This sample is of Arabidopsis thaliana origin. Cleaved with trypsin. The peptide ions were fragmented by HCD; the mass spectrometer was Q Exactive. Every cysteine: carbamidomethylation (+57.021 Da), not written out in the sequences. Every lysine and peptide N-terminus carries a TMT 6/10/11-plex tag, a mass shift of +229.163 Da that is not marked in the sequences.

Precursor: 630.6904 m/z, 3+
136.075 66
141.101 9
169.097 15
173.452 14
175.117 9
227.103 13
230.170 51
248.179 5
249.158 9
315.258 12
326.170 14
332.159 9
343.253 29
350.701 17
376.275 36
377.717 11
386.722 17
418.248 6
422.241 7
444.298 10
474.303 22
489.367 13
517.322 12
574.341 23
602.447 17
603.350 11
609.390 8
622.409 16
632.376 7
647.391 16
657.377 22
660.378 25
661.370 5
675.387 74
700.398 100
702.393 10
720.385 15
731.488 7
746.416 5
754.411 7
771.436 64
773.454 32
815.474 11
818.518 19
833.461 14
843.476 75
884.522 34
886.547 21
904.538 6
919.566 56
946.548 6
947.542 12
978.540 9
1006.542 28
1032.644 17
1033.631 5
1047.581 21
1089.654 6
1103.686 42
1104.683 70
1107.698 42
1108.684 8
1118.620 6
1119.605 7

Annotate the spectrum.
175.117 (y1), 474.303 (y4), 603.350 (y5), 700.398 (y6), 350.701 (y6++), 771.436 (y7), 884.522 (y8), 1047.581 (y9), 1118.620 (y10), 418.248 (b2), 517.322 (b3), 574.341 (b4), 675.387 (b5), 843.476 (b7), 1006.542 (b8), 754.411 (y7-NH3), 657.377 (b5-H2O), 647.391 (a5), 978.540 (a8), 141.101 (internal PA-CO), 169.097 (internal PA), 227.103 (internal PE), 326.170 (internal PEV), 332.159 (internal PAY), 136.075 (immonium Y), 230.170 (intact tag)

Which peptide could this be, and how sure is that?
STVGTPAYIAPEVLSR, probability 99%

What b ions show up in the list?
b2, b3, b4, b5, b7 and b8.